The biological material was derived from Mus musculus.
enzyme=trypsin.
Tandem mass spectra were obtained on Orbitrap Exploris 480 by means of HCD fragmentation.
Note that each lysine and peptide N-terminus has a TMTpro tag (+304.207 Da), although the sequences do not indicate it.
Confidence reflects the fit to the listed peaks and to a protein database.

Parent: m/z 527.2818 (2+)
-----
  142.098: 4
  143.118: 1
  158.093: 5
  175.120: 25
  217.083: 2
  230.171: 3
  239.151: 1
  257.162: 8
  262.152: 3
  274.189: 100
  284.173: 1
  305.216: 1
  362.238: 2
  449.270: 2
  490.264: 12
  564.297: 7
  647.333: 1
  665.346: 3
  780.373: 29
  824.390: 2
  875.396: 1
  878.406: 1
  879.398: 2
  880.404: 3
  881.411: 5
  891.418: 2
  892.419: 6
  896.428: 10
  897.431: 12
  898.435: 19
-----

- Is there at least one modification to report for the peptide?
  No.

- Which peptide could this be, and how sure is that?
  GSDTDVR
Probability: 99%

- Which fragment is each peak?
  274.19,y2
780.37,b5
175.12,y1
490.26,y4
257.16,y2-NH3
564.30,b3
158.09,y1-NH3
665.35,b4
449.27,b2
362.24,b1
217.08,internal DT
647.33,b4-H2O
305.22,intact tag